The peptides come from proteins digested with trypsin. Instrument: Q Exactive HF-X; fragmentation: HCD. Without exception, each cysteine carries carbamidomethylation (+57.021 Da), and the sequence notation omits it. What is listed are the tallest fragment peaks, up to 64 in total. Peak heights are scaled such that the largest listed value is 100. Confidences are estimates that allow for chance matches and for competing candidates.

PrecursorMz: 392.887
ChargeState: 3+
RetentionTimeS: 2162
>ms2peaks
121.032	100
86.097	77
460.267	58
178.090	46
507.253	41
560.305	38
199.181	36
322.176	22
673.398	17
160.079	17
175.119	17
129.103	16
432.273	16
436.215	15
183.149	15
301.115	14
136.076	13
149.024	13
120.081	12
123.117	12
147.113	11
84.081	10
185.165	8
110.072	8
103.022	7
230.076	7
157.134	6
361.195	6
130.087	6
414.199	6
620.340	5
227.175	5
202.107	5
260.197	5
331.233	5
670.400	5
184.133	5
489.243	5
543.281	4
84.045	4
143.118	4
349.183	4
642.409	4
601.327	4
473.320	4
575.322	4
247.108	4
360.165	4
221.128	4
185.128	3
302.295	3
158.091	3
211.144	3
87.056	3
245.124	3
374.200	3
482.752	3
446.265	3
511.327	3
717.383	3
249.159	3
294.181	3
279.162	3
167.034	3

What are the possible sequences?
RFGVPIASSSR [confident, 99%]

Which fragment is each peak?
ion	m/z
imm L/I	86.097
imm F	120.081
y1-NH3	158.091
y1	175.119
y2-NH3	245.124
b5++	279.162
y3	349.183
b3	361.195
a4	432.273
y4	436.215
b4	460.267
y5-H2O	489.243
y5	507.253
y6	620.340
a6	642.409
b6	670.400
y7	717.383